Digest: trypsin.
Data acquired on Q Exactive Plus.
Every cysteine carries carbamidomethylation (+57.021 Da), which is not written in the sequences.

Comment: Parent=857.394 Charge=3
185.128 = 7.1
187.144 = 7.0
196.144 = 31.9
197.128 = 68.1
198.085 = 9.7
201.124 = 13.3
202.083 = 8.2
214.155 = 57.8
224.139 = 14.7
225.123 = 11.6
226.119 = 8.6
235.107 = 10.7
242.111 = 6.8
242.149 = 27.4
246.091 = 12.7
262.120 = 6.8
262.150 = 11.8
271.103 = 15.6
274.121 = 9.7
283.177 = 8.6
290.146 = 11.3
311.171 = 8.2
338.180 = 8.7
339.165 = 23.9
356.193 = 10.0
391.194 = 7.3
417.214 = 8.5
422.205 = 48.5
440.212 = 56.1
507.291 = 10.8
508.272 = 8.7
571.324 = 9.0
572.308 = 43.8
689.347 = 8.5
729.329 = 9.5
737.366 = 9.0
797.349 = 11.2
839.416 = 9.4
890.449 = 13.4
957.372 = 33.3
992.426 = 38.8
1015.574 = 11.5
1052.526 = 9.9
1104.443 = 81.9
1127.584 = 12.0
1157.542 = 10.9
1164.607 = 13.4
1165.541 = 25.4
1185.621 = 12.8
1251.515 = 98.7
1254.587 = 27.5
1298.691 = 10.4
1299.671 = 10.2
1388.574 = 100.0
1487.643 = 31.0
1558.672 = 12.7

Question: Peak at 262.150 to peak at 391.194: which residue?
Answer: That is a gap of 129.044, so it matches glutamate (E) (residue mass 129.043).

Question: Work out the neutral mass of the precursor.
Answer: That works out to 2569.160 Da: (m/z − 1.00728) × 3.

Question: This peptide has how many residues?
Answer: It has 21 residues.

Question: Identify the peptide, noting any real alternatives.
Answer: QLNTIQNAEAVHFFCNYEESR
Match confidence: very strong

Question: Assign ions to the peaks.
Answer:
m/z 214.155: a2
m/z 224.139: b2-H2O
m/z 225.123: b2-NH3
m/z 242.149: b2
m/z 262.150: y2
m/z 338.180: b3-H2O
m/z 339.165: b3-NH3
m/z 356.193: b3
m/z 391.194: y3
m/z 440.212: b4-NH3
m/z 797.349: y6
m/z 957.372: y7
m/z 992.426: y16-NH3^2
m/z 1104.443: y8
m/z 1164.607: b11-H2O
m/z 1251.515: y9
m/z 1388.574: y10
m/z 1487.643: y11
m/z 1558.672: y12

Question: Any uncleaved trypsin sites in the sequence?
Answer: None.

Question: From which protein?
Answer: 4-aminobutyrate aminotransferase, mitochondrial (Abat, P61922), residues 61 to 81.